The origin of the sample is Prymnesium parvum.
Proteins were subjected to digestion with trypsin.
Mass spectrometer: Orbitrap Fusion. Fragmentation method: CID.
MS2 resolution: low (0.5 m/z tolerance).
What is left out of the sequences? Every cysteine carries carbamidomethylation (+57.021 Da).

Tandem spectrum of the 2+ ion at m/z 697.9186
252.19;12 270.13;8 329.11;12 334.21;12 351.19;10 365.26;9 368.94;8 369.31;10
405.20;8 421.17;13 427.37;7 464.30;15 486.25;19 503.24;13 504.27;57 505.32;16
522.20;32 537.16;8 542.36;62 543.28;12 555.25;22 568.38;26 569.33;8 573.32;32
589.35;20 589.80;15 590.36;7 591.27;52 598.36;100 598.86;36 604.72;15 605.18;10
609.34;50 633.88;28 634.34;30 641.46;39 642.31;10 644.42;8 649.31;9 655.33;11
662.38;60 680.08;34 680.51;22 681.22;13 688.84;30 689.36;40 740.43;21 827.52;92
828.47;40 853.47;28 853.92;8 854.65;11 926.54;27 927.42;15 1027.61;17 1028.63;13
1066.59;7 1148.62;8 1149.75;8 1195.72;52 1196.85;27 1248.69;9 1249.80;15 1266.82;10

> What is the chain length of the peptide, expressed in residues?
Number of residues: 15.

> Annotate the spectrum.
[(542.36, "y6"), (641.46, "y7 +V"), (740.43, "y8 +V"), (827.52, "y9 +S"), (926.54, "y10 +V"), (1027.61, "y11 +T"), (1195.72, "y13 +PA"), (598.36, "y13++"), (1266.82, "y14 +A"), (633.88, "y14++"), (568.38, "b6"), (655.33, "b7 +S"), (853.47, "b9 +VV"), (1248.69, "b14"), (405.20, "y9-H2O++"), (351.19, "b4-NH3"), (368.94, "b8-H2O++"), (689.36, "precursor-H2O++"), (543.28, "y6 isotope"), (569.33, "b6 isotope"), (642.31, "y7 isotope"), (828.47, "y9 isotope"), (927.42, "y10 isotope"), (1028.63, "y11 isotope"), (1196.85, "y13 isotope")]

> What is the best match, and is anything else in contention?
KAPATVSVVPAGAVK 0.99

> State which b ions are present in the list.
b6, b7, b9 and b14.

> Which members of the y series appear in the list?
y6, y7, y8, y9, y10, y11, y13 and y14.

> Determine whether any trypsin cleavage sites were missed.
1 found, after K1.

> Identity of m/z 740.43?
The ion at m/z 740.43 is y8, corresponding to the last 8 residues (VVPAGAVK), charge 1+.